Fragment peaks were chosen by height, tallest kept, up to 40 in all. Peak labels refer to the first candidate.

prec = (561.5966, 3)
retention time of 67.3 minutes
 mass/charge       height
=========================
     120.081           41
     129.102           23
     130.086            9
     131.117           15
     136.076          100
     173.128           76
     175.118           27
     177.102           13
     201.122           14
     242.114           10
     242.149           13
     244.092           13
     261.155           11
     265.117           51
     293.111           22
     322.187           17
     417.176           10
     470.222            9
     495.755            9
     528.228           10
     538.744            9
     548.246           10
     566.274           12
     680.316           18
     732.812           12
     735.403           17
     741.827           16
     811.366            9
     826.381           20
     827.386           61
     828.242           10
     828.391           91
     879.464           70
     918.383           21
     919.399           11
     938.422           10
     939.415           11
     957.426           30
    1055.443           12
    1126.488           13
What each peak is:
y1	175.118
y8	918.383
y9	1055.443
y9++	528.228
y10	1126.488
y13++	741.827
b2	201.122
y13-H2O++	732.812
a2	173.128
int(IAH)	322.187
imm. F	120.081
imm. Y	136.076
Best hit: SIENIAHSGYFSSDR (prob. 90%)
PTMs: none; Chemical formula: C72H107N21O26; Calculated mass: 1681.7696 Da; Cleavages seen: 5 of 14; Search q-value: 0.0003; Species: Bacillus atrophaeus; Observed mass: 1681.768 Da; Residues whose order the peaks leave open: S1-I2, E3-I5, S8-D14

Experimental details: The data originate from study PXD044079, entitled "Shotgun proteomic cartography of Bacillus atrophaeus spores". Source species: Bacillus atrophaeus ATCC 9372. Spore proteins briefly migrated on SDS-PAGE, excised as a single band, trypsin digested, and analysed by LC-MS/MS on a Q Exactive HF. Sample conditions: strain: ATCC 9372; material: spores; extract: SDS-PAGE single band, trypsin digest. Digested with trypsin. Instrument = Q Exactive HF.